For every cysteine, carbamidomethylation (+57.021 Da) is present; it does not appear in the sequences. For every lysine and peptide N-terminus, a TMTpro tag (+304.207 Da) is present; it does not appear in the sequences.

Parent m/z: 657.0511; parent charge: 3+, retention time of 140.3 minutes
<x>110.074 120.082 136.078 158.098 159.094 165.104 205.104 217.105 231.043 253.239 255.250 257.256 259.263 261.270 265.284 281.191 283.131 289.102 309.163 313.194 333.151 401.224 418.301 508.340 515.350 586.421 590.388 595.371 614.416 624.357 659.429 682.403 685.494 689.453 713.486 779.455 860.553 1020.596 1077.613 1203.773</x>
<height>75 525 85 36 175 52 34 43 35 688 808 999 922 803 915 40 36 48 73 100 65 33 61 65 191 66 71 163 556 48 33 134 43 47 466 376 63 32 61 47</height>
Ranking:
1. PLVVFCGLPSSGK (confidence 0.99)
PTMs: only the fixed ones
Formula: C78[13C]14H151N17[15N]4O23S
Precursor mass error: -2.5 ppm
Share of listed intensity explained: 30%
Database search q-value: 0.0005
Measured neutral mass: 1968.131 Da
Order not shown by the fragments: P1-L2, C6-G7, G12-K13
Peak labels: 120.082 = immonium F, 508.340 = y2, 515.350 = b2, 586.421 = a3, 595.371 = y3, 614.416 = b3, 682.403 = y4, 685.494 = a4, 713.486 = b4, 779.455 = y5, 860.553 = b5, 1077.613 = b7

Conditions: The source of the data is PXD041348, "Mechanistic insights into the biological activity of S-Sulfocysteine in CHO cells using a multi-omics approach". The sample was taken from Cricetulus griseus. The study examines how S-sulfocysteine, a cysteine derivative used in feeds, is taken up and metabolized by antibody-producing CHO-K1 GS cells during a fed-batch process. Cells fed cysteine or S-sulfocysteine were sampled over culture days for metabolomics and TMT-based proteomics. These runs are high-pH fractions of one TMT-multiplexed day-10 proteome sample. Conditions of this sample: run type: fraction series; strain: CHO-K1 GS; material: cells; extract: tryptic peptides, high pH reversed-phase fraction; fraction: fraction 4. Protease used: trypsin. The measurements were made on timsTOF Pro.